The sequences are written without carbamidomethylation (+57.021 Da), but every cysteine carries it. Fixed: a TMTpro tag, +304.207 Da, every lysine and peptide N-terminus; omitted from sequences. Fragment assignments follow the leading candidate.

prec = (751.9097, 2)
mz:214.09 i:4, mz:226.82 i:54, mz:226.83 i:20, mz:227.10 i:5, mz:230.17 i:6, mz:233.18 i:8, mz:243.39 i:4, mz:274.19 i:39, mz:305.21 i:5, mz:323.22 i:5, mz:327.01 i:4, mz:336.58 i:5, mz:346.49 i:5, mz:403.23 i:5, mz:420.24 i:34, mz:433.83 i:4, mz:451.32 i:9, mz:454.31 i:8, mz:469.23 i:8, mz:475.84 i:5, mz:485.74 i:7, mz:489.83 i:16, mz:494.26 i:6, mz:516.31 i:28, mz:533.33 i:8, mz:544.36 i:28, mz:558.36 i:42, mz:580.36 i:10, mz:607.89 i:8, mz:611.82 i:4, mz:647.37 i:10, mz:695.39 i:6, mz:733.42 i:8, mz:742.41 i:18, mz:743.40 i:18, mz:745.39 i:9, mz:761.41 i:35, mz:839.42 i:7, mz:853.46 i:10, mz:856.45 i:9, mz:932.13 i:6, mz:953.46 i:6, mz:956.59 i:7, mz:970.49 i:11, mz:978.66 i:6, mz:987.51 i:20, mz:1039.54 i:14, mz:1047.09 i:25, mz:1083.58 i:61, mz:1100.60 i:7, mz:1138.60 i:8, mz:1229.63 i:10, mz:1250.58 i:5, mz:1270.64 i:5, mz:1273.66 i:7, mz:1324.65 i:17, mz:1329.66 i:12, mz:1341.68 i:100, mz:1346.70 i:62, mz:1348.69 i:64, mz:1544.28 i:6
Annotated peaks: 274.19 y2, 305.21 cleaved tag, 403.23 y3, 420.24 b1, 469.23 int PEIE, 516.31 y4, 533.33 b2, 647.37 b3, 733.42 a4, 742.41 y6, 743.40 p-NH3(2+), 761.41 b4, 839.42 y7-NH3, 856.45 y7, 953.46 y8-NH3, 970.49 y8, 987.51 b6, 1083.58 y9, 1100.60 b7, 1229.63 b8
Match: DINNPEIEVR
Conf.: confident
Formula: C58[13C]7H108N16[15N]2O22
Theoretical neutral mass: 1501.8061 Da
Precursor error: -0.8 ppm
Matched intensity: 35%
Bond coverage: 7 of 9
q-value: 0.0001
Protein match: Putative pilus assembly transmembrane protein (PilQ, Q6MRH2)
Residues: 196-205
Measured neutral mass: 1501.805 Da

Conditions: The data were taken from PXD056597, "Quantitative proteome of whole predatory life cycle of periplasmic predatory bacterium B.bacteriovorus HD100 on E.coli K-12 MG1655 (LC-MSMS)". Sample: Bdellovibrio bacteriovorus HD100. The sample: strain: HD100 and K-12 MG1655; material: cell pellet; genotype: wild type; medium: Ca/HEPES buffer. For digestion, trypsin was used. The data come from Orbitrap Fusion Lumos.